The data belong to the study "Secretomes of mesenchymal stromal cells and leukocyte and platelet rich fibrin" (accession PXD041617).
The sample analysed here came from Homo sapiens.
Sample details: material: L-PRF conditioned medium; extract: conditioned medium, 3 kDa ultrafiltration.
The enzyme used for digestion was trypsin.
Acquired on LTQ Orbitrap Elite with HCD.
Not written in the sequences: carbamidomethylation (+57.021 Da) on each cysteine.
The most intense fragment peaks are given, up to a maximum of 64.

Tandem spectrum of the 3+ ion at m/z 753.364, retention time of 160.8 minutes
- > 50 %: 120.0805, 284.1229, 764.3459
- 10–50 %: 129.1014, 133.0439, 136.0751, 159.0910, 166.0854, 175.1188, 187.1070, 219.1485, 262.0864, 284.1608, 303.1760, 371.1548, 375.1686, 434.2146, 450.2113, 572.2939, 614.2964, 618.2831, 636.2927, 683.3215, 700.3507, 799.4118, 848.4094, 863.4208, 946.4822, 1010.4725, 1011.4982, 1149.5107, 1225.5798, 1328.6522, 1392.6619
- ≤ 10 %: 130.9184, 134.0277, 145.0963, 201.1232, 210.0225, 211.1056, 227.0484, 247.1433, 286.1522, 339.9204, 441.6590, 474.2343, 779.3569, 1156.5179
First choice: TCLVTGFSPADVFVQWM(+15.99)QR
Conf.: 70%
Next best: TCLVTGFSPADVFVQW(+15.99)MQR (confidence 25%)
Identified fragments (best match): F immonium 120.08, C(cam) immonium 133.04, W immonium 159.09, y1 175.12, int. VT 201.12, int. VF-CO 219.15, int. VF 247.14, b2 262.09, int. PAD 284.12, y2-NH3 286.15, y2 303.18, int. SPAD 371.15, b3 375.17, y3 450.21, b4 474.23, y4-CH4SO 572.29, b6-H2O 614.30, y4-H2O 618.28, y4 636.29, y5-CH4SO 700.35, y5 764.35, y6-CH4SO 799.41, b8-H2O 848.41, y6 863.42, y7-CH4SO 946.48, y7 1010.47, b11 1149.51, y11 1392.66